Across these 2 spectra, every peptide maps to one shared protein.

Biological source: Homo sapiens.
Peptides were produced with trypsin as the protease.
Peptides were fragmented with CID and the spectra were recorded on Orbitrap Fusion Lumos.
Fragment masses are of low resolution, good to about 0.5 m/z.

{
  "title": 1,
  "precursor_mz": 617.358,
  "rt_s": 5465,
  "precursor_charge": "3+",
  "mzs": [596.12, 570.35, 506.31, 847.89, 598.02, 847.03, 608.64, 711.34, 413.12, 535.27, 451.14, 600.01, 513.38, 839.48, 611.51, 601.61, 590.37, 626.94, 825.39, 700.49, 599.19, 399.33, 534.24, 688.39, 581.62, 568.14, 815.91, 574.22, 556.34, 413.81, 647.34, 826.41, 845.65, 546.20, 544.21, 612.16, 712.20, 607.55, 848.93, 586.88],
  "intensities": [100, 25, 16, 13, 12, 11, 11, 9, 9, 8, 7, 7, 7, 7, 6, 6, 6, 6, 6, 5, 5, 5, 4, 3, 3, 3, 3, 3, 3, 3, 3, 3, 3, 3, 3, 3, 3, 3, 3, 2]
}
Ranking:
- [TMTpro]-ALQAHWQLM[Oxidation]K[TMTpro] [99%]
Matched peaks: b5²⁺ (413.12), y1 (451.14), b6²⁺ (506.31), y5²⁺ (513.38), b7²⁺ (570.35), y2 (598.02), y2 13C (599.19), b4 (688.39), y3 (711.34), y3 13C (712.20), b5 (825.39), b5 13C (826.41), y4 (839.48)

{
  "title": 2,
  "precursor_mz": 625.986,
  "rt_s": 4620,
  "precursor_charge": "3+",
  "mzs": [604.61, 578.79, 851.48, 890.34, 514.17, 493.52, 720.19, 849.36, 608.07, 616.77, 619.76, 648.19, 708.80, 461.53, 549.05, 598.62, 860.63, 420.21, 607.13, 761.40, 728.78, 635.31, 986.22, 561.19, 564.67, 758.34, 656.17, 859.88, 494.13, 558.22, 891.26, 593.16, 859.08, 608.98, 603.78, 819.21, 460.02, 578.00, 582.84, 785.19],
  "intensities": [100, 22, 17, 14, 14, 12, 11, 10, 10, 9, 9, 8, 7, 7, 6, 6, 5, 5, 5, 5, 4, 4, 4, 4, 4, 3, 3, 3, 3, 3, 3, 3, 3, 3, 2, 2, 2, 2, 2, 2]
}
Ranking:
- [TMTpro]-DEVLEHELM[Oxidation]VADR [99%]
Matched peaks: b1 (420.21), y4 (460.02), y8²⁺ (493.52), b6²⁺ (514.17), b2 (549.05), y9²⁺ (558.22), b7²⁺ (578.79), y5 (607.13), b8²⁺ (635.31), b3 (648.19), b9²⁺ (708.80), y6 (720.19), y12²⁺ (728.78), b10²⁺ (758.34), b4 (761.40), y7 (849.36), b12²⁺ (851.48), b5 (890.34), b5 13C (891.26), y8 (986.22)

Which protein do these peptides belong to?
Microspherule protein 1 (MCRS1, Q96EZ8).

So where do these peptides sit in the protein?
ALQAHWQLMK (250-259), DEVLEHELMVADR (298-310).

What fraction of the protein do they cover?
23 of the 462 residues, or 5%.